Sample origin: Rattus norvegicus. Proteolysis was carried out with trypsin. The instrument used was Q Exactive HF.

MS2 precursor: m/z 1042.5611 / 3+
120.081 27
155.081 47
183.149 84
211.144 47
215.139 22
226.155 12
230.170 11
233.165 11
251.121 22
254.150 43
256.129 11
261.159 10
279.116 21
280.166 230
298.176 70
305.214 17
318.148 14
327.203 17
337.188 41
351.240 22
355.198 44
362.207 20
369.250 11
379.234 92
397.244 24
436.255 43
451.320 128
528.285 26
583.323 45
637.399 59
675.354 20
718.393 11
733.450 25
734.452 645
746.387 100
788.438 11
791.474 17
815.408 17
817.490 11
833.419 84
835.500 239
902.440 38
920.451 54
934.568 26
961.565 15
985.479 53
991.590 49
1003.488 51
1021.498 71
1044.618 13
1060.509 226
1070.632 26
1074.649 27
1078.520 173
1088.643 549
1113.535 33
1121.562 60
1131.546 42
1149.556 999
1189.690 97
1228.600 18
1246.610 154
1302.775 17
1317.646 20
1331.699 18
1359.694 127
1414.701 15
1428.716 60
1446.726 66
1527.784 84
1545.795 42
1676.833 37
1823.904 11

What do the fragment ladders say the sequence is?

The precursor m/z of 1042.5611 at charge 3+ translates to a neutral mass of 3124.661 Da.

y series read C-terminus first; origin at water plus a proton (19.018):
y1 451.320: +432.302 = K(+304.21)
y2 637.399: +186.079 = W
y3 734.452: +97.053 = P
y4 835.500: +101.048 = T
y5 934.568: +99.068 = V
y6 991.590: +57.022 = G
y7 1088.643: +97.053 = P
y8 1189.690: +101.047 = T
y9 1302.775: +113.085 = L/I
Interval from the last y ion to the full peptide (MH+): 1822.89 = an unresolved gap

Reading from the N-terminal end, the b series starts at a proton (1.007):
b1 436.255: +435.248 = M with the terminal +304.21
b2 583.323: +147.068 = F
b3 746.387: +163.064 = Y
b4 833.419: +87.032 = S
b5 920.451: +87.032 = S
b6 1021.498: +101.047 = T
b7 1078.520: +57.022 = G
b8 1149.556: +71.036 = A
b9 1246.610: +97.054 = P
b10 1359.694: +113.084 = L/I
b11 1446.726: +87.032 = S
b12 1545.795: +99.069 = V
b13 1676.833: +131.038 = M
b14 1823.904: +147.071 = F

So the match is [TMTpro]-MFYSSTGAPISVMFLTPGVTPWK[TMTpro], and its mass works out to 3124.663 Da. Caveat: nothing in these steps tells L from I.

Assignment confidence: 99%
Identified fragments: 120.08 -> imm(F), 155.08 -> int. PG, 183.15 -> int. PI-CO, 211.14 -> int. PI, 215.14 -> int. LT, 233.17 -> int. FL-CO, 251.12 -> int. MF-CO, 254.15 -> int. PGV, 256.13 -> int. TPG, 261.16 -> int. FL, 279.12 -> int. MF, 280.17 -> int. PIS-H2O, 298.18 -> int. PIS, 305.21 -> whole tag, 318.15 -> int. SVM, 355.20 -> int. TPGV, 362.21 -> int. FLT, 397.24 -> int. PISV, 436.26 -> b1, 451.32 -> y1, 528.29 -> int. PISVM, 583.32 -> b2, 637.40 -> y2, 675.35 -> int. PISVMF, 718.39 -> a3, 734.45 -> y3, 746.39 -> b3, 815.41 -> b4-H2O, 817.49 -> y4-H2O, 833.42 -> b4, 835.50 -> y4, 902.44 -> b5-H2O, 920.45 -> b5, 934.57 -> y5, 991.59 -> y6, 1003.49 -> b6-H2O, 1021.50 -> b6, 1060.51 -> b7-H2O, 1070.63 -> y7-H2O, 1078.52 -> b7, 1088.64 -> y7, 1121.56 -> a8, 1131.55 -> b8-H2O, 1149.56 -> b8, 1189.69 -> y8, 1228.60 -> b9-H2O, 1246.61 -> b9, 1302.78 -> y9, 1331.70 -> a10, 1359.69 -> b10, 1428.72 -> b11-H2O, 1446.73 -> b11, 1527.78 -> b12-H2O, 1545.80 -> b12, 1676.83 -> b13, 1823.90 -> b14